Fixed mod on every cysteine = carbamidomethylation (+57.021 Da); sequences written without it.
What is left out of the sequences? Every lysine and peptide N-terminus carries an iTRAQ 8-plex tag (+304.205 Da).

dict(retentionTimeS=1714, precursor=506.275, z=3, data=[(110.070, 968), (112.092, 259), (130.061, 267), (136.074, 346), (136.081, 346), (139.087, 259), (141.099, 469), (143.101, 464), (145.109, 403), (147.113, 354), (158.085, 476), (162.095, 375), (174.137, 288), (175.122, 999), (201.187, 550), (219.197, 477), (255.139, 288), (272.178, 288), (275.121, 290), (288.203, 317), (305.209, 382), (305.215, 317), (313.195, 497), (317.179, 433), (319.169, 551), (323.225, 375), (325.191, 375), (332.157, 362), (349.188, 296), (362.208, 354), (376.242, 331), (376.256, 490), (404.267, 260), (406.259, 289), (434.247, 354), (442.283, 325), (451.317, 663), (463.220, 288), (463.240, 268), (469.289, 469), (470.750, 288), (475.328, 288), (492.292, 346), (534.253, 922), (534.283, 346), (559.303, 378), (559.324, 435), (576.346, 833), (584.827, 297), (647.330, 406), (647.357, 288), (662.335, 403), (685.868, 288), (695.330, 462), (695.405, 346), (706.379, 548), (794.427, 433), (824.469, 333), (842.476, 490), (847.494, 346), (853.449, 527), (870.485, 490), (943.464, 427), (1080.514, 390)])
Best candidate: RDFFLANSSR (confidence 99%)
Share of listed intensity explained: 31% | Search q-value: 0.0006 | From protein: Calpain-1 catalytic subunit (IARS1, A0ABI7ZY33) | Protein positions: 550-559 | Species: Felis catus | Residues the ladder does not order: R1-D2
Peak identities: y1 (175.122), intact tag (305.215), y3-NH3 (332.157), y3 (349.188), b3++ (362.208), y4 (463.220), b5++ (492.292), y5 (534.253), b2-NH3 (559.324), b2 (576.346), b7++ (584.827), y6 (647.357), a3 (695.405), b3-NH3 (706.379), y7 (794.427), b4-NH3 (853.449), b4 (870.485)

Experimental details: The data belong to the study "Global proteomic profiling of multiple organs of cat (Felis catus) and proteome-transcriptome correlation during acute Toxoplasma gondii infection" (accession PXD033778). Organism of origin: Felis catus. Experimental condition: time: 7 days post-infection. The digesting enzyme was trypsin. Tandem mass spectra were obtained on TripleTOF 5600.